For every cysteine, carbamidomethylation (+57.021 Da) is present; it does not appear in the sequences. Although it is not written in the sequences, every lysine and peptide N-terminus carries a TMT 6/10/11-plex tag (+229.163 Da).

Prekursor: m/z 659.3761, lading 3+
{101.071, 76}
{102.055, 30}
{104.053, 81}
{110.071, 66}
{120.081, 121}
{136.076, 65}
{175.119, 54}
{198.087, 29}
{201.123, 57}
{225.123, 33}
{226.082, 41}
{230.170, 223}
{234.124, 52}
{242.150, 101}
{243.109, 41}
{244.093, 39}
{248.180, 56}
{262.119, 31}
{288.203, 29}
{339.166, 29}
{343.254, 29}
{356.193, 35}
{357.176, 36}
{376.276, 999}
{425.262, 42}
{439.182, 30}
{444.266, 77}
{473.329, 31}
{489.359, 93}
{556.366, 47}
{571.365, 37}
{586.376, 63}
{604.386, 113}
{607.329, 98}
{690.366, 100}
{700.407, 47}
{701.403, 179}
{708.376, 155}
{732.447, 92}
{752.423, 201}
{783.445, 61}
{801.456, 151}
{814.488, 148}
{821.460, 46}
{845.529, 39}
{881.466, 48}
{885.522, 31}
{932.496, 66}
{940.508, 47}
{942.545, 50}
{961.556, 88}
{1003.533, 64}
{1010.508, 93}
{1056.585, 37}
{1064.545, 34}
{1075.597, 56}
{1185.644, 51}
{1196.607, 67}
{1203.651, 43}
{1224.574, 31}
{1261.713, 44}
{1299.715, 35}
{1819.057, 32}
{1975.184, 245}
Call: IIDETMAQLQDLK (99%)
Modifications: only the fixed ones | Chemical formula: C81[13C]8H152N18[15N]2O27S | Theoretical neutral mass: 1975.1066 Da | Bond coverage: 11 of 12 | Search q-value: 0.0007 | From protein: Structural maintenance of chromosomes protein 1A (SMC1A, Q14683) | Position in protein: 862-874 | Residues the ladder does not order: I2-D3
Assignments:
{101.071, 76} imm(Q)
{102.055, 30} imm(E)
{104.053, 81} imm(M)
{110.071, 66} ?
{120.081, 121} ?
{136.076, 65} ?
{175.119, 54} ?
{198.087, 29} ?
{201.123, 57} ?
{225.123, 33} ?
{226.082, 41} ?
{230.170, 223} tag ion
{234.124, 52} ?
{242.150, 101} ?
{243.109, 41} ?
{244.093, 39} ?
{248.180, 56} ?
{262.119, 31} ?
{288.203, 29} ?
{339.166, 29} ?
{343.254, 29} b1
{356.193, 35} ?
{357.176, 36} LQD internal
{376.276, 999} y1
{425.262, 42} ?
{439.182, 30} ?
{444.266, 77} ?
{473.329, 31} ?
{489.359, 93} y2
{556.366, 47} ?
{571.365, 37} b3
{586.376, 63} y3-H2O
{604.386, 113} y3
{607.329, 98} ?
{690.366, 100} ?
{700.407, 47} b4
{701.403, 179} ?
{708.376, 155} ?
{732.447, 92} y4
{752.423, 201} ?
{783.445, 61} b5-H2O
{801.456, 151} b5
{814.488, 148} ?
{821.460, 46} ?
{845.529, 39} y5
{881.466, 48} ?
{885.522, 31} ?
{932.496, 66} b6
{940.508, 47} ?
{942.545, 50} ?
{961.556, 88} ?
{1003.533, 64} b7
{1010.508, 93} ?
{1056.585, 37} ?
{1064.545, 34} ?
{1075.597, 56} ?
{1185.644, 51} ?
{1196.607, 67} ?
{1203.651, 43} ?
{1224.574, 31} ?
{1261.713, 44} ?
{1299.715, 35} ?
{1819.057, 32} ?
{1975.184, 245} ?

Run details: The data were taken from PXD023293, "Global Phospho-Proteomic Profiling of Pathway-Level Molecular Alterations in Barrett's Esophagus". Sample origin: Homo sapiens. Experimental condition: material: esophageal biopsy; multiplexed: Barrett's esophagus, paired adjacent normal and non-Barrett's control biopsies. The digest was prepared with trypsin. Acquisition was done on Q Exactive HF-X. Fragment m/z values are singly charged equivalents where a charge could be assigned, and as recorded otherwise.